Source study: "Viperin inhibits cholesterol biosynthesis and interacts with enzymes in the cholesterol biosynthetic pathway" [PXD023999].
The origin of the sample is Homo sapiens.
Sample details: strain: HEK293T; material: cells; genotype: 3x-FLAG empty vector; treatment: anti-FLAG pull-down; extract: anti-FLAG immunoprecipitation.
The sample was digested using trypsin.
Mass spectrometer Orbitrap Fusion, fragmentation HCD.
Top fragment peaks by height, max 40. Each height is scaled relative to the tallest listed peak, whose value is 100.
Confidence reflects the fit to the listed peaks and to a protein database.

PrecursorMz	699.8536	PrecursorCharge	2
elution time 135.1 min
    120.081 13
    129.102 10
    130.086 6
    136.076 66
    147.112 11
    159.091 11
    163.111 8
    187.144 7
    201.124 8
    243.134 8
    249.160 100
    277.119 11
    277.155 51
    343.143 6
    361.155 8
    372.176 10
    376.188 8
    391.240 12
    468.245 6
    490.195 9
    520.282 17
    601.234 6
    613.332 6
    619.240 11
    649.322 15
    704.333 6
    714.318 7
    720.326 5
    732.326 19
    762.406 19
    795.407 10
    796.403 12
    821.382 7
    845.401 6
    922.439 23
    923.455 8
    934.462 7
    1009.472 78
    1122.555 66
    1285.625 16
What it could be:
1. IYLSC(+57.02)LEELMK (high, 99%)
Modifications: carbamidomethylation on C5 | Elemental formula: C62H103N13O19S2 | Monoisotopic mass: 1397.6935 Da | Taxon: Homo sapiens | Neutral mass: 1397.693 Da | Stretches of unproven order: L9-M10
Peak identities: 129.10 y1-H2O; 130.09 y1-NH3; 136.08 imm Y; 147.11 y1; 201.12 internal LS; 243.13 internal LE; 249.16 a2; 277.16 b2; 343.14 internal LSC(+57.02)-H2O; 361.16 internal LSC(+57.02); 372.18 internal LEE; 391.24 y3; 490.20 internal SC(+57.02)LE; 520.28 y4; 649.32 y5; 762.41 y6; 922.44 y7; 1009.47 y8; 1122.56 y9; 1285.63 y10